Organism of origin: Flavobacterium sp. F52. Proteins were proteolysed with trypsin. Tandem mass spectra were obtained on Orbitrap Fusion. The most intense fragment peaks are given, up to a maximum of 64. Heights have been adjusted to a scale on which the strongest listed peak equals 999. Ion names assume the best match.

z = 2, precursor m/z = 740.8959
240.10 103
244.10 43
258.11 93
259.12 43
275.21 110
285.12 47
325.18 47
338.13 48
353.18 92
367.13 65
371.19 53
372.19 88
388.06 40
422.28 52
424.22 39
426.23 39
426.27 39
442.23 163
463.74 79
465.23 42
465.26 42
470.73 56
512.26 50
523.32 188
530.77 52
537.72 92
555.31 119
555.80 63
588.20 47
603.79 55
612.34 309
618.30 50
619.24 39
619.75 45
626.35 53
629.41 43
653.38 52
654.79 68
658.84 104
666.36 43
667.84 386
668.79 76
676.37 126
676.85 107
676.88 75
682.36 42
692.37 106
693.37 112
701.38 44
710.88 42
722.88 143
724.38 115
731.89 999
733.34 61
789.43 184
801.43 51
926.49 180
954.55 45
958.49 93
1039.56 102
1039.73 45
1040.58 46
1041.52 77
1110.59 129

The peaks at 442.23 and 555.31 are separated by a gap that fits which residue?
The residue matching the gap of 113.08 is leucine or isoleucine (L/I), residue mass 113.08.

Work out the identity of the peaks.
240.10 b2-H2O
258.11 b2
275.21 y2
353.18 b3-H2O
371.19 b3
422.28 y3
424.22 b4-H2O
426.27 internal QLAL
442.23 b4
463.74 y7++
470.73 b8-H2O++
523.32 y4
555.31 b5
555.80 y9++
603.79 b10++
612.34 y10++
658.84 b11-H2O++
667.84 b11++
676.37 y11++
692.37 b6
731.89 parent-H2O++
789.43 y6
926.49 y7
958.49 b8
1039.56 y8
1041.52 b9-H2O
1110.59 y9

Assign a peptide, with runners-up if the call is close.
{"EQLALHHETFKK": "99%"}

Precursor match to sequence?
That is an error of -4.2 ppm, since the calculated m/z is 740.8990.

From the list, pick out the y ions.
y2, y3, y4, y6, y7, y8, y9, y10 and y11.